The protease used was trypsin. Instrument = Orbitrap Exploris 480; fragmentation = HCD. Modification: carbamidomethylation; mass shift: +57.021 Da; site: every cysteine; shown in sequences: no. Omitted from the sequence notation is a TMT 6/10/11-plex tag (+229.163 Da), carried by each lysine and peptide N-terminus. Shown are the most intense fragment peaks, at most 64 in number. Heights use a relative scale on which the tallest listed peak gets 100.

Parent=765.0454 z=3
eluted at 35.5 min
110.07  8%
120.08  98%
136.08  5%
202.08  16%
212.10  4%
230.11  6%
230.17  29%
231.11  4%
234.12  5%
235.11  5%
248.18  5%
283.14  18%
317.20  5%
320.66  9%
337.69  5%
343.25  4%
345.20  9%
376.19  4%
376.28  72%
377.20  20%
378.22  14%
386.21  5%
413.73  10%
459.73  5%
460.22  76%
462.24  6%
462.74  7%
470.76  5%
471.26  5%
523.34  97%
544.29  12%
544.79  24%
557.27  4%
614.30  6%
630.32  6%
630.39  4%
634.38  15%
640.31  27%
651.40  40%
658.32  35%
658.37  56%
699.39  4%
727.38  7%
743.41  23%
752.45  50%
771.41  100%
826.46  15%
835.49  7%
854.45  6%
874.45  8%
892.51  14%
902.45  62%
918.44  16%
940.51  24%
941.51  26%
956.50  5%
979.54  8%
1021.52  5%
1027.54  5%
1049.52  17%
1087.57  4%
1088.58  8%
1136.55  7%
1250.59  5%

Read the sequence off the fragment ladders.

The neutral mass is 2292.114 Da for the 3+ precursor at m/z 765.0454.

y series from the C-terminal end, starting value H2O + H+ (19.018):
y1 376.28: +357.26 = K(+229.16)
y2 523.34: +147.06 = F
y3 651.40: +128.06 = Q
y4 752.45: +101.05 = T
y6 956.50: +204.05 = perhaps G + M(+15.99) (order unknown)
Subtract the last y ion from the whole peptide (MH+): 1336.62 = unidentified residues

b series | from N-terminus | start H+ (1.007):
b1 345.20: +344.19 = D with the terminal +229.16
b2 460.22: +115.02 = D
b3 557.27: +97.05 = P
b4 658.32: +101.05 = T
b5 771.41: +113.09 = L/I
b6 902.45: +131.04 = M
b7 1049.52: +147.07 = F
b8 1136.55: +87.03 = S
b9 1250.59: +114.04 = N

Joining the ladders at b 1250.59 and y 956.50: 87.04 = S

Sequence with mass gaps: DDPTLMFSNS(204.05 Da)TQFK. Mass does not tell L from I, so L stands for either.

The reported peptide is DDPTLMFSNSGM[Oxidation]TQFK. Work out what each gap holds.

The gap of 204.05 is GM[Oxidation], calculated 204.057.
Total: 2292.117 Da calculated, 2292.114 Da from the precursor.

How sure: probable, 85%
Next best: DDPTLM[Oxidation]FSNSGMTQFK [outside chance, 15%]
Fragment ions (top candidate): 376.28 y(1) | 523.34 y(2) | 651.40 y(3) | 752.45 y(4) | 956.50 y(6) | 345.20 b(1) | 460.22 b(2) | 557.27 b(3) | 658.32 b(4) | 771.41 b(5) | 902.45 b(6) | 1049.52 b(7) | 1136.55 b(8) | 1250.59 b(9) | 634.38 y(3)-NH3 | 835.49 y(5)-CH4SO | 892.51 y(6)-CH4SO | 979.54 y(7)-CH4SO | 614.30 y(9)-NH3^2 | 640.31 b(4)-H2O | 317.20 a(1) | 743.41 a(5) | 874.45 a(6) | 1021.52 a(7) | 212.10 TQ-H2O internal | 230.11 TQ internal | 235.11 FS internal | 120.08 imm(F) | 230.17 whole tag